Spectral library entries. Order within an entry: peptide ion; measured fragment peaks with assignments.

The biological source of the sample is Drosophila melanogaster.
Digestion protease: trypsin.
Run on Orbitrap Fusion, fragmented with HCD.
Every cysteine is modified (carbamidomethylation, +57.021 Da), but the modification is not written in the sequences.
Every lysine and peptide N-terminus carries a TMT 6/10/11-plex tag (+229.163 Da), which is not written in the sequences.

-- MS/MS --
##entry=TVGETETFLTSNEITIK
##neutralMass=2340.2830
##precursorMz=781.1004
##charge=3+
Ion m/z	height	Ion
110.071	1256
120.081	10000	immonium F
136.076	1558
143.118	2231
186.087	1829
213.087	1170
215.139	1213	internal LT
221.129	1045	internal TF-CO
227.960	6819
230.170	4821	tag ion
244.092	981	internal NE
249.123	911	internal TF
306.181	884
314.134	1180
317.127	1404
344.214	1029
376.275	8289	y1
456.237	957
473.330	904
474.330	907
475.334	991
489.360	4467	y2
530.313	1137
590.407	7383	y3
616.351	1860	b4
665.419	910
703.491	1812	y4
717.398	2004	b5
803.409	3807
832.535	1112	y5
846.439	2535	b6
903.477	2165
929.478	3138	b7-H2O
947.487	5131	b7
1016.519	1554
1017.520	2811
1033.603	1156	y7
1094.557	1894	b8
1207.645	993	b9
2239.768	1190
Confidence: 99%

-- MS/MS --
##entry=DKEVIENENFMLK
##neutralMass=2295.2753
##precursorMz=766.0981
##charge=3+
Ion m/z	height	Ion
110.071	6564
120.081	2370	immonium F
136.075	2135
159.091	1553
175.119	2873
176.160	1839
227.961	5109
230.169	9752	tag ion
248.181	2237
276.166	3921
376.275	8332	y1
416.251	5270	b3^2
422.767	2148
447.258	1732
451.789	3477
465.787	4300	b4^2
489.361	4576	y2
506.265	1488
508.331	2288
557.349	1824
586.851	5008	b6^2
601.345	3613
618.337	1930
620.400	4598	y3
643.871	3701	b7^2
663.384	1556
670.432	2288
708.392	5275	b8^2
708.883	1551
725.052	1553
731.053	10000
760.422	1607	p-NH3^3
772.914	1756
831.497	1556	b3
856.510	1503
881.512	1794	y5
984.572	2355
989.464	1862
1017.020	3092
1018.521	1622
Confidence: 99%

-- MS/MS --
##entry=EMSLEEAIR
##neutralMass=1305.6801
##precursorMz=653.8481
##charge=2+
Ion m/z	height	Ion
110.071	1454
112.087	1214	immonium R-NH3
116.071	1179
120.081	3410
136.076	3333
143.118	1125
158.092	2527	y1-NH3
169.133	1015
175.119	10000	y1
191.957	878
201.087	1280	internal EA
201.123	1047	internal SL
227.963	2751
230.170	9586	tag ion
234.123	1109
262.151	2917
271.176	1458	y2-NH3
288.202	1246	y2
331.218	1769	a1
359.213	2280	b1
359.240	1461	y3
376.275	3693
462.258	920	a2
488.282	2260	y4
490.253	926	b2
577.286	3152	b3
611.337	873
648.096	869
682.376	1638
690.368	3118	b4
734.405	883
817.438	969	y7
819.412	4198	b5
872.462	894
948.459	5079	b6
1019.489	3722	b7
1074.717	874
1077.527	1069
1148.558	5119
1151.576	2105
Confidence: 99%

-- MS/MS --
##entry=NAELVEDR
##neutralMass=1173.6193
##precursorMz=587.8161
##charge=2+
Ion m/z	height	Ion
112.087	1309	immonium R-NH3
116.071	1080
133.043	959
158.092	2018	y1-NH3
175.119	10000	y1
188.159	851
213.087	1187
230.170	6551	tag ion
269.124	660
270.108	796
273.119	1536	y2-NH3
290.145	4317	y2
344.213	2069	b1
376.275	5066
387.254	808	a2
415.250	1529	b2
447.312	980
459.239	1290
475.344	905
501.203	1145
516.297	810	a3
544.292	6629	b3
572.360	707
628.312	949
629.380	938	a4
631.340	1593	y5
657.376	5853	b4
715.335	1093
743.331	1696
756.444	2308	b5
760.397	678
831.421	1022	y7
885.488	1190	b6
945.462	869
999.473	1151
1000.518	1081	b7
1016.495	5095
1017.570	849
1019.504	1821
1020.501	1869
Confidence: 99%

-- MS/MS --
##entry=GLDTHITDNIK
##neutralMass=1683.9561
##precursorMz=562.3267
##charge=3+
Ion m/z	height	Ion
110.071	10000	immonium H
119.049	712
120.081	2350
136.076	2957
159.092	814
175.119	469
179.806	417
195.087	818
211.119	520
215.138	421	internal IT
222.882	425
223.108	1289
227.963	1658
230.170	4009	tag ion
252.162	1357
289.169	489
363.211	1597
371.825	473
376.275	4099	y1
377.208	1066	b5^2
463.309	832
489.899	460
515.302	3242	b3
557.995	465
588.355	430	a4
598.338	637	b4-H2O
603.404	1294	y3
616.350	4788	b4
626.372	903
627.375	1027
718.429	1129	y4
725.417	640
764.440	537
819.477	1442	y5
1453.738	542
Confidence: 99%